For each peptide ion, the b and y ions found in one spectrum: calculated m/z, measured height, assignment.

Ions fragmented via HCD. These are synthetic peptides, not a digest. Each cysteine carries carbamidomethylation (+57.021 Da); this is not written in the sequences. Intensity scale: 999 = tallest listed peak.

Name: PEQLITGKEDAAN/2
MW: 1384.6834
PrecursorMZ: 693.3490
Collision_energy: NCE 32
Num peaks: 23
133.0608 280 y1
204.0979 110 y2
227.1026 500 b2
355.1612 999 b3
468.2453 609 b4
498.7717 20 b9^2
556.2852 90 b10^2
581.3293 190 b5
591.8037 60 b11^2
627.3223 50 b12^2
647.2995 50 y6
682.3770 80 b6
704.3210 240 y7
805.3687 559 y8
867.4935 30 b8
918.4527 300 y9
996.5360 30 b9
1031.5367 180 y10
1111.5630 30 b10
1159.5953 50 y11
1182.6001 40 b11
1253.6372 70 b12
1288.6379 30 y12

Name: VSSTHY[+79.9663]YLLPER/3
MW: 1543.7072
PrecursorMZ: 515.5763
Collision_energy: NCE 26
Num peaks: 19
175.1190 50 y1
187.1077 80 b2
201.1108 70 y3^2
257.6528 20 y4^2
304.1616 20 y2
401.2143 559 y3
459.6733 30 b7^2
514.2984 160 y4
585.7708 110 y8^2
627.3824 70 y5
636.2946 60 y9^2
679.8107 490 y10^2
723.3267 999 y11^2
755.2760 20 b6
790.4457 40 y6
918.3394 60 b7
1031.4233 160 b8
1033.4755 50 y7
1144.5074 20 b9

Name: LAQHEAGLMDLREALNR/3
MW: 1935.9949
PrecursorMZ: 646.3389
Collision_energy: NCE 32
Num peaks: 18
175.1190 60 y1
185.1284 50 b2
313.1870 30 b3
436.2591 999 y7^2
450.2459 30 b4
473.2831 20 y4
559.2928 10 y9^2
579.2885 410 b5
602.3256 30 y5
644.3455 170 y11^2
679.8641 390 y12^2
707.3471 20 b7
744.3854 500 y13^2
812.9149 559 y14^2
820.4312 30 b8
876.9442 120 y15^2
912.4627 20 y16^2
1066.4987 140 b10

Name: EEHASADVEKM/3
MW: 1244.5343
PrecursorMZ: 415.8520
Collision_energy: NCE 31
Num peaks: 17
150.0583 186 y1
253.6358 200 y4^2
277.6139 40 b5^2
278.1533 999 y2
311.1493 40 y5^2
370.6459 27 b7^2
390.1838 146 y7^2
396.1514 320 b3
407.1959 959 y3
467.1885 240 b4
506.2643 493 y4
554.2205 226 b5
621.2913 386 y5
625.2576 80 b6
692.3284 53 y6
740.2845 346 b7
839.3530 27 b8

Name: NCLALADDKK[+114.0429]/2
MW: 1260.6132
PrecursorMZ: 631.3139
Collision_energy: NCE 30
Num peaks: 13
261.1557 120 y1
275.0808 879 b2
388.1649 609 b3
389.2507 120 y2
459.2020 440 b4
504.2776 150 y3
572.2861 60 b5
574.2924 140 y9^2
619.3046 260 y4
690.3417 709 y5
803.4258 659 y6
874.4629 999 y7
987.5469 629 y8

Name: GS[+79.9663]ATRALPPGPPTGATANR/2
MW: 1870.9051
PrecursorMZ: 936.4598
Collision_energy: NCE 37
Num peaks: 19
175.1190 220 y1
289.1619 30 y2
360.1990 30 y3
442.7329 30 y9^2
461.2467 40 y4
519.7700 80 y11^2
532.2838 20 y5
568.2964 529 y12^2
589.3052 60 y6
738.4075 60 y15^2
787.4057 50 y8
788.9313 40 y16^2
824.4499 220 y17^2
884.4584 130 y9
941.4799 120 y10
1038.5327 260 y11
1135.5854 999 y12
1248.6696 140 y13
1319.7067 150 y14

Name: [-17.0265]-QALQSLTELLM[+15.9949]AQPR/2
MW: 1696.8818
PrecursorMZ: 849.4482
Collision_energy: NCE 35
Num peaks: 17
175.1190 160 y1
272.1717 999 y2
296.1605 430 b3
400.2303 260 y3
424.2191 509 b4
471.2674 320 y4
511.2511 350 b5
618.3028 300 y5
624.3351 80 b6
725.3828 140 b7
731.3868 380 y6
844.4709 260 y7
967.5095 90 b9
973.5135 320 y8
1074.5612 789 y9
1187.6453 230 y10
1274.6772 300 y11